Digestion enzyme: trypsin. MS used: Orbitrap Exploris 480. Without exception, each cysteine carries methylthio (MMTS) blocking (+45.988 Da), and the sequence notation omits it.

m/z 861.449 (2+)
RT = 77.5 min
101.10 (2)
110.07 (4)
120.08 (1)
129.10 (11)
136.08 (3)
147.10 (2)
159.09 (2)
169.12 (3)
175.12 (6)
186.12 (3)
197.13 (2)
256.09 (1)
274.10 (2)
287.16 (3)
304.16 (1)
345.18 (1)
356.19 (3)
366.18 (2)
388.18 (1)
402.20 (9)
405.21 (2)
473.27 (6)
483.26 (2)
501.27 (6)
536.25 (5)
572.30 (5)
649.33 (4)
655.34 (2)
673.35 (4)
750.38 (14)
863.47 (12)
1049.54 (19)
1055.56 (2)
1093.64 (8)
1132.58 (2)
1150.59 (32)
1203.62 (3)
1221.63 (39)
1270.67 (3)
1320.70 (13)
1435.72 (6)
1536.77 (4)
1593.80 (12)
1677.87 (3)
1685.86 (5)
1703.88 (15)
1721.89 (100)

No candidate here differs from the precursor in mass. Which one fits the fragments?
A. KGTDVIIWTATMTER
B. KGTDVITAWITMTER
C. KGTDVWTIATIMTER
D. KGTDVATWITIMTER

Answer: D
Matched fragment ions of the b and y series: 12 for A, 13 for B, 14 for C and 19 for D.

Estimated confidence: confident
Fragment assignments: 159.09 imm. W | 175.12 y1 | 186.12 b2 | 256.09 int GTD-H2O | 274.10 int GTD | 304.16 y2 | 388.18 y3-NH3 | 402.20 b4 | 405.21 y3 | 473.27 a5 | 483.26 b5-H2O | 501.27 b5 | 536.25 y4 | 572.30 b6 | 649.33 y5 | 655.34 b7-H2O | 673.35 b7 | 750.38 y6 | 863.47 y7 | 1049.54 y8 | 1055.56 b10-H2O | 1132.58 y9-H2O | 1150.59 y9 | 1203.62 y10-H2O | 1221.63 y10 | 1320.70 y11 | 1435.72 y12 | 1536.77 y13 | 1593.80 y14 | 1721.89 precursor